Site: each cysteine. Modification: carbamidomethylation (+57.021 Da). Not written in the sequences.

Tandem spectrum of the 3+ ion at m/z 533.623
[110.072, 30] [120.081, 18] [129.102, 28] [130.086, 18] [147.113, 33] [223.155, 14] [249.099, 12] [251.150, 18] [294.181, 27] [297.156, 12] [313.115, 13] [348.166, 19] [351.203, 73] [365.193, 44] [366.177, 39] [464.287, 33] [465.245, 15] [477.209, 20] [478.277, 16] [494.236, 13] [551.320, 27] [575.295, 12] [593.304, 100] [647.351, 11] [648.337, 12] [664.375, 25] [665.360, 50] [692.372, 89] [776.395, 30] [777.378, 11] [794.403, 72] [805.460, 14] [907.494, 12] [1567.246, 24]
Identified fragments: 593.304 is b5 | 692.372 is b6 | 351.203 is y3 | 794.403 is y7 | 665.360 is y6 | 365.193 is b3 | 366.177 is int. HID | 464.287 is y4 | 147.113 is y1 | 110.072 is immonium H | 776.395 is y7-H2O | 129.102 is y1-H2O | 551.320 is y5 | 294.181 is y2 | 664.375 is a6 | 348.166 is b3-NH3 | 120.081 is immonium F | 251.150 is int. HI | 130.086 is y1-NH3 | 478.277 is b4 | 465.245 is int. HIDV | 223.155 is int. HI-CO | 805.460 is b7 | 494.236 is int. QHID | 297.156 is b5²⁺ | 648.337 is y6-NH3 | 575.295 is b5-H2O | 907.494 is y8 | 777.378 is y7-NH3 | 647.351 is y6-H2O
Proposed peptide: VQHIDVLENSLGFK (high, 99%)
Theoretical neutral mass: 1597.8464 Da; Matched intensity: 93%; Observed mass: 1597.847 Da; Peptide ends: one end was not made by the enzyme

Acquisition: This one is from Rattus norvegicus. The study defines the protein composition of scent marks deposited by female rats and compares it with voided urine and clitoral gland extracts to identify the tissue origin of scent proteins. Samples come from Brown Norway and Wistar Han laboratory females and from wild-caught females, and were analysed by label-free quantitative proteomics. Sample conditions: method: nanoLC-MS/MS, data-dependent acquisition, label-free. The sample was digested using trypsin.